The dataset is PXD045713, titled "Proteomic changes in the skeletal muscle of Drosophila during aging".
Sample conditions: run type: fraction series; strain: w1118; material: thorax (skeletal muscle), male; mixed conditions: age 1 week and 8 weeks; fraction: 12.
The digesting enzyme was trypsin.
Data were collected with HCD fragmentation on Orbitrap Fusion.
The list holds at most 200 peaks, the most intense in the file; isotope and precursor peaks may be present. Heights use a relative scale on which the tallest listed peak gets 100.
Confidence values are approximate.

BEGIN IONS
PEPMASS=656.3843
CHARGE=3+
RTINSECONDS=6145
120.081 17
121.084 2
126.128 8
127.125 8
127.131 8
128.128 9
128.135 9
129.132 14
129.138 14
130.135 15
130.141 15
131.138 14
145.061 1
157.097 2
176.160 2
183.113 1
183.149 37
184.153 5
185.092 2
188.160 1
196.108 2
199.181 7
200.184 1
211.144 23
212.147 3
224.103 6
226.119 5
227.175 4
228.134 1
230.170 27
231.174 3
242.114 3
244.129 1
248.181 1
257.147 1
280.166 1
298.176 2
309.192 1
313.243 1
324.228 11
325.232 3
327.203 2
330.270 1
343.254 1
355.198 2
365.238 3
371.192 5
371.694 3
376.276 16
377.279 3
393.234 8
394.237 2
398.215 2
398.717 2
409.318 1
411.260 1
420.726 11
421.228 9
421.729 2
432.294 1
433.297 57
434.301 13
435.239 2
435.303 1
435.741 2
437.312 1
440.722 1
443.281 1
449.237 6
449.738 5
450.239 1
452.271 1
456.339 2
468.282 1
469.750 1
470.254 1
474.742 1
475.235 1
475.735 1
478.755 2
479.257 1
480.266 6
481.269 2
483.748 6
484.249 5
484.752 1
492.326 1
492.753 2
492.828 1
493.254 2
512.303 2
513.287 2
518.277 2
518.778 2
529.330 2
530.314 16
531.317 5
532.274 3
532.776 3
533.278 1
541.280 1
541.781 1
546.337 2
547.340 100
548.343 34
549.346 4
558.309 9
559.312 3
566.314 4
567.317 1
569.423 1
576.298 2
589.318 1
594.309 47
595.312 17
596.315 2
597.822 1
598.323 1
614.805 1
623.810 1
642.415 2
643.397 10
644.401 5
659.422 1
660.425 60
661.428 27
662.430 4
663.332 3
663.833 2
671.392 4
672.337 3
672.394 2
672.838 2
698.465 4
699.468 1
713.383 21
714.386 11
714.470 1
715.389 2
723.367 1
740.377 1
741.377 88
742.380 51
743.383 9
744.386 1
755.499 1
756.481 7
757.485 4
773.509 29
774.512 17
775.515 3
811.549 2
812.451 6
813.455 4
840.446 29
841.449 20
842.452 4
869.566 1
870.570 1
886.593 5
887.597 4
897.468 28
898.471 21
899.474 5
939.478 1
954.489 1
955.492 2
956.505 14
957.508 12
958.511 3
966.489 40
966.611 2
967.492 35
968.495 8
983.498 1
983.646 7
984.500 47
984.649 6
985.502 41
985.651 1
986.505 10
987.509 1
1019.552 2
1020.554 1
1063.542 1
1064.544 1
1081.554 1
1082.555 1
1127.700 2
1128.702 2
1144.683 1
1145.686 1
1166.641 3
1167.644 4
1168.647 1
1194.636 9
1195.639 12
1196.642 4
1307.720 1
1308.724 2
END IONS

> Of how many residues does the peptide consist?
It contains 14 residues.

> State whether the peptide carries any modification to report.
Yes. Modification entry: a TMT 6/10/11-plex tag on the N-terminus and a TMT 6/10/11-plex tag on K14.

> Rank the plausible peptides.
[+229.1629]-YSNFVGSPILLNGK[+229.1629] [confident]

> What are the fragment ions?
y3 547.340, b4 741.377, y4 660.425, y2 433.297, b4 iso1 742.380, b3 594.309, b7 984.500, b7 iso1 985.502, b7-H2O 966.489, internal PI-CO 183.149, b7-H2O iso1 967.492, y3 iso1 548.343, y5 773.509, b5 840.446, b6 897.468, cleaved tag 230.170, y4 iso1 661.428, internal PI 211.144, b6 iso1 898.471, a4 713.383, b5 iso1 841.449, Imm-F 120.081, b3 iso1 595.312, y5 iso1 774.512, y1 376.276, y3-NH3 530.314, reporter ion 130.141, reporter ion 130.135, reporter ion 131.138, reporter ion 129.132, reporter ion 129.138, a7 956.505, y2 iso1 434.301, b9 iso1 1195.639, a7 iso1 957.508, a4 iso1 714.386, internal PIL 324.228, y4-NH3 643.397, b7 iso2 986.505, b9 1194.636, b4 iso2 743.383, reporter ion 128.128, reporter ion 128.135, reporter ion 127.131, b1 393.234, reporter ion 127.125, b7-H2O iso2 968.495, reporter ion 126.128, internal IL-CO 199.181, y5-NH3 756.481, y7 983.646, b2 480.266, y7 iso1 984.649, a5 812.451, internal GSP-H2O 224.103, internal PI-CO iso1 184.153, internal VGS-H2O 226.119, y3-NH3 iso1 531.317, b6 iso2 899.474, y6 886.593, y4-NH3 iso1 644.401, y3 iso2 549.346, a3 566.314, y4 iso2 662.430, b5 iso2 842.452, a9 iso1 1167.644, a5 iso1 813.455, y6 iso1 887.597, y5-NH3 iso1 757.485, internal IL 227.175, b9 iso2 1196.642, internal PI iso1 212.147, a9 1166.641, y5 iso2 775.515, y1 iso1 377.279, a1 365.238, a7 iso2 958.511, cleaved tag iso1 231.174, internal PIL iso1 325.232, internal GSP 242.114, b3 iso2 596.315, internal SPI 298.176, internal GSPI 355.198, b3-H2O 576.298, y7-NH3 966.611, y9 iso1 1128.702, a4 iso2 715.389, internal VG 157.097, b1 iso1 394.237, y3-H2O 529.330, b2 iso1 481.269, Imm-F iso1 121.084, internal SP 185.092, y9 1127.700, y4-H2O 642.415, y6-NH3 869.566, b4-H2O 723.367, b8 iso1 1082.555, b8 1081.554, b8-H2O 1063.542, y2 iso2 435.303, y7 iso2 985.651, a9 iso2 1168.647, b8-H2O iso1 1064.544, internal SPI-H2O 280.166, b10 1307.720, a3 iso1 567.317, internal LN 228.134, b7 iso3 987.509, internal GS 145.061, a2 452.271, internal SPIL 411.260, internal IL-CO iso1 200.184, internal PILL 437.312, y7^2+ 492.326, y6-NH3 iso1 870.570, y7^2+ iso1 492.828, internal VGS 244.129, b4 iso3 744.386

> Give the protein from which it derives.
Heat shock protein 75 kDa, mitochondrial (Trap1, A1Z6L9), residues 265 to 278.

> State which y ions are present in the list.
y1, y2, y3, y4, y5, y6, y7 and y9.

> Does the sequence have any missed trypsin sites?
The peptide contains none.

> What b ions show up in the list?
b1, b2, b3, b4, b5, b6, b7, b8, b9 and b10.